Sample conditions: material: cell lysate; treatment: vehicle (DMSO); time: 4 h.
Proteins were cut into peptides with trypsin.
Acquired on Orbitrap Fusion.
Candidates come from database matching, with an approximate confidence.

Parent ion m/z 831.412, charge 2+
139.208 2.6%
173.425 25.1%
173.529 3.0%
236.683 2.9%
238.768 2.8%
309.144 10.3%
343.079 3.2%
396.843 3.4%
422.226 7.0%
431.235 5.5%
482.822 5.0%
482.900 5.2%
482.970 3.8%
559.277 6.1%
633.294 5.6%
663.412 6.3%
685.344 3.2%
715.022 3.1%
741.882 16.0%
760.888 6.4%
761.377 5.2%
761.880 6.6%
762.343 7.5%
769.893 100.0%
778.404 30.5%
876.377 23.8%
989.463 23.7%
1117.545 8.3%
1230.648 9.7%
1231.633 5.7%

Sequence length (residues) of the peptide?
14 amino acid residues.

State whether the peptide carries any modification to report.
Yes, specifically acetylation on the N-terminus and oxidation on M1.

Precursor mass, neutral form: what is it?
It is 1660.809 Da, since (m/z − 1.00728) × 2 gives that value.

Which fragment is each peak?
431.235 (y4), 633.294 (y6 +SD), 762.343 (y7 +E), 876.377 (y8 +N), 989.463 (y9 +I), 1117.545 (y10 +K), 559.277 (y10++), 1230.648 (y11 +I)

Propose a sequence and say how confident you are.
1) [+42.0106]-M[+15.9949]LEIKINESDNAAR 99%

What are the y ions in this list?
y4, y6, y7, y8, y9, y10 and y11.

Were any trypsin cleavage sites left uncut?
Missed cleavages: 1; C-terminal to K5.

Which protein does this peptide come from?
Cell division protein FtsZ (ftsZ, A0A3E2VF26, Enterocloster citroniae), residues 1 to 14 (not unique: other genes encoding it, 1).